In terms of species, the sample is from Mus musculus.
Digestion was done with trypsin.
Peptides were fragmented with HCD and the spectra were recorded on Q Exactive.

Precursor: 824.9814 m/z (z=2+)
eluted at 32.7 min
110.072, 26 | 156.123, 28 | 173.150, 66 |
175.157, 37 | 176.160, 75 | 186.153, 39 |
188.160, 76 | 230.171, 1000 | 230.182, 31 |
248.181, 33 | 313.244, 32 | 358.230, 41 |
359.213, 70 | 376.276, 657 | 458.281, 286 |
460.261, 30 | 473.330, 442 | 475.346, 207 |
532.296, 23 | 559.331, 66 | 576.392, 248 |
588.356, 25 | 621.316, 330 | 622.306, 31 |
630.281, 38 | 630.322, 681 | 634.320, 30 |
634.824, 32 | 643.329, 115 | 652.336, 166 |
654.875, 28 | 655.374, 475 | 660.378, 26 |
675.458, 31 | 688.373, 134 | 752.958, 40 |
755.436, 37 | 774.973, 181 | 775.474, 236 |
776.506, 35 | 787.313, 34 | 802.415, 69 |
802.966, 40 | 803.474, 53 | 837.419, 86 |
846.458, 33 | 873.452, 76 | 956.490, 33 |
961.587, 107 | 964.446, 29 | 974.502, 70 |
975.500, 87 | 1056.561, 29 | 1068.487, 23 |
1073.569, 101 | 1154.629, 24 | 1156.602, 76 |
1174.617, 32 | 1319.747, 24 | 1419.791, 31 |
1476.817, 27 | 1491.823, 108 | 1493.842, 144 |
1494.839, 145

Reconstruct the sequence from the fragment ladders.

A precursor at m/z 824.9814 with charge 2+ means a neutral mass of 1647.948 Da.

Start at 19.018 (water plus a proton) and follow the y series from the C-terminus:
y1 376.276: +357.258 = K(+229.16)
y2 475.346: +99.070 = V
y3 576.392: +101.046 = T
y4 675.458: +99.066 = V
y5 776.506: +101.048 = T
y? 961.587: +185.081 = a gap consistent with A + N, or G + Q
The whole peptide (MH+) lies 687.37 above the last y ion, matching unidentified residues

b ions read from the N-terminal end; the starting point is a proton (1.007):
b? 458.281: +457.274 = a gap consistent with D + L/I, or E + V, or M + P, after taking off the terminal +229.16
b? 559.331: +101.050 = T
b? 688.373: +129.042 = E
b? 802.415: +114.042 = possibly N, or G + G
b? 873.452: +71.037 = A
b? 974.502: +101.050 = T
b? 1073.569: +99.067 = V
b? 1174.617: +101.048 = T
From: last b ion; to: whole peptide (MH+ - H2O); difference: 456.33 = a gap consistent with K(+229.16) + V

What the steps support is (457.274 Da)TE(114.042 Da)ATVTVK(tmt); they leave the rest open.

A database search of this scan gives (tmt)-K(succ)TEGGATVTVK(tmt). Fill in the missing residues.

457.274: (tmt)-K(succ), 457.274 by calculation
114.042: GG, 114.043 by calculation
Total: 1647.945 Da calculated, 1647.948 Da from the precursor.

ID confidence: 0.90
Ions assigned: 230.171 is whole tag, 376.276 is y1, 458.281 is b1, 576.392 is y3, 475.346 is y2, 688.373 is b3, 961.587 is y8, 1073.569 is b8, 873.452 is b6, 1156.602 is b9-H2O, 974.502 is b7, 802.415 is b5, 559.331 is b2, 776.506 is y5, 956.490 is b7-H2O, 1174.617 is b9, 675.458 is y4, 660.378 is a3